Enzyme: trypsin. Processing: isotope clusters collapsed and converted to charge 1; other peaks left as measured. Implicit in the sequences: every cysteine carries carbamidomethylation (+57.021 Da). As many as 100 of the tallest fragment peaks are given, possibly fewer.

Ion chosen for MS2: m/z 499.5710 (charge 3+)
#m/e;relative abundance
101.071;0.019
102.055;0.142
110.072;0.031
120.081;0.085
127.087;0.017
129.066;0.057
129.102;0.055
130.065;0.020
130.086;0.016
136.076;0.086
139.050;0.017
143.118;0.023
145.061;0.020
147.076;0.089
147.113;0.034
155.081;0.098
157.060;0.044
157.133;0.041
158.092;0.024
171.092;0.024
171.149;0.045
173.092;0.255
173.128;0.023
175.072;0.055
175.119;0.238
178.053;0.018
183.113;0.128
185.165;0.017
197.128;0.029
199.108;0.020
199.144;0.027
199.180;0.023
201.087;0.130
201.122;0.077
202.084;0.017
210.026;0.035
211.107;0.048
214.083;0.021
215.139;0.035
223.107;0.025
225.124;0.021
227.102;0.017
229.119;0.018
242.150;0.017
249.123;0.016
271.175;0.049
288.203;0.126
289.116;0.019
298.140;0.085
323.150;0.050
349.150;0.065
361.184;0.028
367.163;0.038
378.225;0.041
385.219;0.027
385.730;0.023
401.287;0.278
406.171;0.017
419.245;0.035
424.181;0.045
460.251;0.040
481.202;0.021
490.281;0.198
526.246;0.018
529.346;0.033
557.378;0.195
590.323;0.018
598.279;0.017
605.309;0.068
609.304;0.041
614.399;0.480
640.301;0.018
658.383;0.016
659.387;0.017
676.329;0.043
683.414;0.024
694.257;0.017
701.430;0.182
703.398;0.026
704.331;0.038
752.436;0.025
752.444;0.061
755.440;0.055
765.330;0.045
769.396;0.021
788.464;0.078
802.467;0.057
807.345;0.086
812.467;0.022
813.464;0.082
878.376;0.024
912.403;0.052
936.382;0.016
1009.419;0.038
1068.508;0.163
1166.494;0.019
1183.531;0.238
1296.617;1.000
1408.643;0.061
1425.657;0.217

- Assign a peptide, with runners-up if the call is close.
  AELDRFCDAMIR
Match confidence: near certain

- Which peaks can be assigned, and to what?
  1296.617 is y_10, 173.092 is a_2, 175.119 is y_1, 1183.531 is y_9, 1425.657 is y_11, 490.281 is y_4, 1068.508 is y_8, 102.055 is immonium E, 201.087 is b_2, 288.203 is y_2, 120.081 is immonium F, 201.122 is int LD-CO, 605.309 is y_5, 1408.643 is y_11-NH3, 912.403 is y_7, 271.175 is y_2-NH3, 765.330 is y_6, 704.331 is y_11-H2O++, 419.245 is y_3, 385.219 is int LDR, 158.092 is y_1-NH3, 1166.494 is y_9-NH3, 526.246 is y_8-NH3++, 640.301 is y_10-NH3++, 229.119 is int LD

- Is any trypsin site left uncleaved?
  1 altogether: after R5.

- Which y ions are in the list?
  y1, y2, y3, y4, y5, y6, y7, y8, y9, y10 and y11.

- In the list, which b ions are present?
  b2.